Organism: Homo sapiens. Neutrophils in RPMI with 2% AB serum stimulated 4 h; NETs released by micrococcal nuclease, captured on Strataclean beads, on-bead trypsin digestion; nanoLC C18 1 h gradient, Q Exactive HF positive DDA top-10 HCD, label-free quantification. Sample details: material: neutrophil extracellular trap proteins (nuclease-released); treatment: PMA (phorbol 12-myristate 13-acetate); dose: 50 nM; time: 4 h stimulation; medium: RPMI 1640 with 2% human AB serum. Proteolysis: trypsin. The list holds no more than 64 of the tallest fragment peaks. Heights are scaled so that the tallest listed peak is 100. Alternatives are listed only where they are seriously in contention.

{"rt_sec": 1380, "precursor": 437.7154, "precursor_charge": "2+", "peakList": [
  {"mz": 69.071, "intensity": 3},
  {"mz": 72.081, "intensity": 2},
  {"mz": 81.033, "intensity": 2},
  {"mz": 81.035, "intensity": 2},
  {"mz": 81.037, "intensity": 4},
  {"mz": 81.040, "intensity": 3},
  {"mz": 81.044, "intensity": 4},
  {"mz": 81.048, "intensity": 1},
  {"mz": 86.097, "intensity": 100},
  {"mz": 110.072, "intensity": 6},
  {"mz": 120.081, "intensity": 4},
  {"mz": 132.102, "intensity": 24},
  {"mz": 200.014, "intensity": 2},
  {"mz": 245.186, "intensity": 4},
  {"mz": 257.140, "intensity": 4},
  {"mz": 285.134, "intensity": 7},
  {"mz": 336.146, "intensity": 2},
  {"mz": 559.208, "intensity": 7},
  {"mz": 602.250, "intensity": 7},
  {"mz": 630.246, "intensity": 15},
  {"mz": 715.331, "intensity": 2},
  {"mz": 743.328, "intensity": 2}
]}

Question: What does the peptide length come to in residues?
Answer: 8 residues.

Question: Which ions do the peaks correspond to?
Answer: 132.10 = y1 | 245.19 = y2 | 285.13 = b2 | 559.21 = b5 | 630.25 = b6 | 743.33 = b7 | 257.14 = a2 | 602.25 = a6 | 715.33 = a7 | 86.10 = imm(L/I) | 110.07 = imm(H) | 120.08 = imm(F)

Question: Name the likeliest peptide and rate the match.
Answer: HFC[+57.0215]GGALI
Match confidence: strong

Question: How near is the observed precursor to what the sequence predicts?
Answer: Against the calculated m/z of 437.7156, the error is -0.5 ppm.

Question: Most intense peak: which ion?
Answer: The peak at m/z 86.097 comes from imm(L/I), that is, the immonium ion of leucine or isoleucine.